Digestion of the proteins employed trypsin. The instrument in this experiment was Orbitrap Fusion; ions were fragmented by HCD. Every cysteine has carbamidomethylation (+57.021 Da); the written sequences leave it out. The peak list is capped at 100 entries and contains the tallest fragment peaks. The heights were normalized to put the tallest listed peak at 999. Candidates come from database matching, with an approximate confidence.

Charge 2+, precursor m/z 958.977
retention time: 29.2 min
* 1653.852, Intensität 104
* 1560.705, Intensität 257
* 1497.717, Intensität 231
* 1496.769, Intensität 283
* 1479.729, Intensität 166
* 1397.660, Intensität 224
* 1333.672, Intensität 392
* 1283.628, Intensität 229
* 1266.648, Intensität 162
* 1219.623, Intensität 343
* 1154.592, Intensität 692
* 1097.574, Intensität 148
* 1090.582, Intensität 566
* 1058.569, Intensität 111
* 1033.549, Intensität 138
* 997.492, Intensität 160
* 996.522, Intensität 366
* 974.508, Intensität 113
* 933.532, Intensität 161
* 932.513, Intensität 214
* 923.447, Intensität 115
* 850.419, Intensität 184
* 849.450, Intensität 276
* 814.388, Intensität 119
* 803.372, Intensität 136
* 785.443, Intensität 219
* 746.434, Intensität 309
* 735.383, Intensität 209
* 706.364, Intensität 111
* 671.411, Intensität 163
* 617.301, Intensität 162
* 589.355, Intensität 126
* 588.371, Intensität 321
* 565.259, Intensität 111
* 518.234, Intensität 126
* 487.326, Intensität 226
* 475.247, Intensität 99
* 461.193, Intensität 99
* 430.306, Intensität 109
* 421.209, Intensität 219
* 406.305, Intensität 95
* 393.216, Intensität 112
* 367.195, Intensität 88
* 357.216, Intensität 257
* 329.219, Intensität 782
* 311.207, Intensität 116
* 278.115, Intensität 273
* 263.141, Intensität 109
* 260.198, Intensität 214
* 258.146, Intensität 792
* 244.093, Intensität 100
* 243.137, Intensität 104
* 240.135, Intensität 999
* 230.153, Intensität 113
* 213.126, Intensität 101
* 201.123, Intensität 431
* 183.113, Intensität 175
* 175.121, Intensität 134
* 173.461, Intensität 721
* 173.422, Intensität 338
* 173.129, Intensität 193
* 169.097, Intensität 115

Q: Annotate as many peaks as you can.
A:
173.129 → a_2
183.113 → b_2-18
201.123 → b_2
230.153 → a_3
240.135 → b_3-18
244.093 → int. NE
258.146 → b_3
260.198 → y_2
263.141 → int. VY
278.115 → int. YN
329.219 → a_4
357.216 → b_4
421.209 → int. TGVY
430.306 → y_4
487.326 → y_5
588.371 → y_6
617.301 → b_6-17
671.411 → y_7-64
803.372 → b_8-17
849.450 → y_8
850.419 → y_16-17^2+
996.522 → y_9
1097.574 → y_10
1154.592 → y_11
1283.628 → y_12
1333.672 → y_13-64
1397.660 → y_13
1560.705 → y_14

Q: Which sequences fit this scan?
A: VTGVYNEGTFNM(ox)TGGLLK, 99%

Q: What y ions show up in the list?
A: y2, y4, y5, y6, y8, y9, y10, y11, y12, y13 and y14.

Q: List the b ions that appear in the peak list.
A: b2, b3 and b4.

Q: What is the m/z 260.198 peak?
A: The ion y_2 accounts for m/z 260.198: the last 2 residues (LK), charge 1+.